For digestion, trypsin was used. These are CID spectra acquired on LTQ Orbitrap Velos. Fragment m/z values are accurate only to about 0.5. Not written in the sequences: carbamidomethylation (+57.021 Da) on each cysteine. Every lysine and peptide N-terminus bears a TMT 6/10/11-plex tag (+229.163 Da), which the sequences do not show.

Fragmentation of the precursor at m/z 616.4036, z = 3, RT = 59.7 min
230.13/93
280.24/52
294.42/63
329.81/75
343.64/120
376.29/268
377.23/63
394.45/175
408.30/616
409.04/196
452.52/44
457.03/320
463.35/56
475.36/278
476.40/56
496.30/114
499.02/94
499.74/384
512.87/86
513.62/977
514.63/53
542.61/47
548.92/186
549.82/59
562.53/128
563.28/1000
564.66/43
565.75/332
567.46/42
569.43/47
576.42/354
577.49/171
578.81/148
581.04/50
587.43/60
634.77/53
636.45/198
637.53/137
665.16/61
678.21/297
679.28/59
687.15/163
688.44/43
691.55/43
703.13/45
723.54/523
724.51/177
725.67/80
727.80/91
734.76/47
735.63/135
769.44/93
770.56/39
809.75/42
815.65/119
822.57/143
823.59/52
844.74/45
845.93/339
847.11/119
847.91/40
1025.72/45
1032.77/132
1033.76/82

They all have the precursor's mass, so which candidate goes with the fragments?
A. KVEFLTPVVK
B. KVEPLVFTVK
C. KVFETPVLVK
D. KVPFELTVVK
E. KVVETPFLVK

B fits best. Match counts for b and y ions: 11 for A, 18 for B, 7 for C, 9 for D and 8 for E.

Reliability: 0.99
Peak labels:
b1^2+	294.42
y1	376.29
y1 13C	377.23
b3^2+	408.30
b4^2+	457.03
y2	475.36
y2 13C	476.40
b5^2+	513.62
b6^2+	563.28
y3	576.42
y3 13C	577.49
b1	587.43
b7^2+	636.45
b8^2+	687.15
y4	723.54
y4 13C	724.51
b3	815.65
y5	822.57
y5 13C	823.59
b5	1025.72
y7	1032.77
y7 13C	1033.76